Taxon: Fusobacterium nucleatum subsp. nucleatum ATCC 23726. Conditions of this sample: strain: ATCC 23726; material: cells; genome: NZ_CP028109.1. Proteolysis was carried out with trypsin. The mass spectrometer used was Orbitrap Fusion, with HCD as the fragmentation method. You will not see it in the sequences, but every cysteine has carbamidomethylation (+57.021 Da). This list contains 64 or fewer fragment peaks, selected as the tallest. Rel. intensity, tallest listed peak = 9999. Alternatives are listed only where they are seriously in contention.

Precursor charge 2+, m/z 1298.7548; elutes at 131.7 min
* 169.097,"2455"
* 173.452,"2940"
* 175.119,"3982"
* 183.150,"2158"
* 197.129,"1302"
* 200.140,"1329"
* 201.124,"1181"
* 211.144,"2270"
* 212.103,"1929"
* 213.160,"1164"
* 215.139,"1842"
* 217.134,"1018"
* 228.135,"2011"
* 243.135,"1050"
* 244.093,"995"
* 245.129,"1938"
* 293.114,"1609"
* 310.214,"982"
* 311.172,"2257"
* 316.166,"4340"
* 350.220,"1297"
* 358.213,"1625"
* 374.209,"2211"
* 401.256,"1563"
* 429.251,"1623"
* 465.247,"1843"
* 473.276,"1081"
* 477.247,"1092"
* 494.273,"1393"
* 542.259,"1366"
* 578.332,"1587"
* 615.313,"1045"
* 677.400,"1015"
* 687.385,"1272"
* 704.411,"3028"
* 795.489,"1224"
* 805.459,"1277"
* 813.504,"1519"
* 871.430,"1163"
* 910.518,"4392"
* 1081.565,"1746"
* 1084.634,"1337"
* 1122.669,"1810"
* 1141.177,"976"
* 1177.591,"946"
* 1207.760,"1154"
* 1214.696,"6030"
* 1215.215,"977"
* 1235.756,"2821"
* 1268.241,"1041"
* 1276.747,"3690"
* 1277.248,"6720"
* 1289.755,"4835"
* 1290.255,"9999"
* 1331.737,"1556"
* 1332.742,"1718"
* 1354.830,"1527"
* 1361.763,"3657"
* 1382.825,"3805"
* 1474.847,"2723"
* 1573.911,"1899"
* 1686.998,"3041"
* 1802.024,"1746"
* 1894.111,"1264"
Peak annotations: [(1290.26, "parent-NH3^2"), (1214.70, "y11"), (1289.76, "parent-H2O^2"), (910.52, "b8"), (316.17, "b3"), (175.12, "y1"), (1382.83, "b12"), (1361.76, "y12"), (1687.00, "y15"), (704.41, "y6"), (1235.76, "b11"), (1474.85, "y13"), (169.10, "b2"), (211.14, "internal-LP"), (311.17, "internal-PNV"), (374.21, "internal-PIY"), (183.15, "internal-LP-CO"), (245.13, "internal-PF"), (212.10, "internal-PN"), (1573.91, "y14"), (1122.67, "b10"), (1802.02, "y16"), (358.21, "internal-PFL"), (429.25, "b4"), (401.26, "a4"), (1354.83, "a12"), (494.27, "y4"), (1084.63, "y19^2"), (805.46, "y7"), (687.39, "y6-NH3"), (795.49, "b7"), (201.12, "internal-VT"), (213.16, "internal-LV"), (1207.76, "a11"), (477.25, "y4-NH3"), (473.28, "internal-PIYV"), (217.13, "internal-PF-CO"), (1141.18, "y20^2")]
Top candidate: APFLPIRDLVIFPNVVTPIYVGR
Reliability: 99%
Formula: C126H198N30O29
Theoretical neutral mass: 2595.4941 Da
Explained intensity: 68%
Cleavages seen: 13 of 22
Protein match: Lon protease (lon, Q8RHK0)
Taxon: Fusobacterium nucleatum
Measured neutral mass: 2595.495 Da
Residues whose order the peaks leave open: A1-P2, P5-R7, P13-V16, P18-I19, Y20-G22